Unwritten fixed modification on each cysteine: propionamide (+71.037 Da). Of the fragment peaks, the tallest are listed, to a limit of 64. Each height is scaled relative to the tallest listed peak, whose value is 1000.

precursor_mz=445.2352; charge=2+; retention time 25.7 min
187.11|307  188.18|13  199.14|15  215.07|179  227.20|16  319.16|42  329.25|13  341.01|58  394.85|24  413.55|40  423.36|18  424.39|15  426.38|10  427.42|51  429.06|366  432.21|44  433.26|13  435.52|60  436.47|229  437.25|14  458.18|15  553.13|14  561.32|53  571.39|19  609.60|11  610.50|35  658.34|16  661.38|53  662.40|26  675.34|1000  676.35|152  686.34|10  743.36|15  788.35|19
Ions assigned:
319.16 y3 +GDK
432.21 y4 +L
561.32 y5 +E
675.34 y6 +N
394.85 y7^2 +L
215.07 b2 +TL
458.18 b4 +NE
743.36 b7 +LGD
187.11 a2
436.47 p-H2O^2
433.26 y4+i
676.35 y6+i
Suggested sequence: TLNELGDK - confident, 99%
Modified residues: none; Calculated mass: 888.4553 Da; Precursor mass error: +0.7 ppm; Protein match: Chaperone protein DnaK (dnaK, Q182E8); Residues: 521-528; Species: Clostridioides difficile; Observed mass: 888.456 Da; Order taken from the database: G6-D7

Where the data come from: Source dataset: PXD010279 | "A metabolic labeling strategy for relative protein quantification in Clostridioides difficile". The sample was sourced from Clostridioides difficile 630. The study establishes 15N metabolic labeling for relative protein quantification in Clostridioides difficile 630Δerm. Cytosolic proteomes of cells grown in complex medium (BHI) and two minimal media (CDMM, CDCM), harvested in late exponential and early stationary phase in biological triplicates, were spiked with a 15N-labelled heavy standard and compared with label-free quantification (NSAF, LFQ). Cytosolic protein from sonicated cells, 14N sample mixed 1:1 with 15N heavy standard, SDS-PAGE with 10 gel slices, in-gel trypsin digestion, iRT peptides; nanoLC C18 80 min gradient, LTQ Orbitrap Velos Pro, top-20 DDA. Sample conditions: strain: 630Δerm; material: cells; extract: cytosolic protein fraction; medium: brain heart infusion (BHI) complex medium; time: late exponential phase; internal standard: 15N-labelled cells grown on 15N-CDCM. Cleaved with trypsin. Tandem mass spectra were obtained on LTQ Orbitrap Velos by means of CID fragmentation. Fragment tolerance: 0.5 m/z.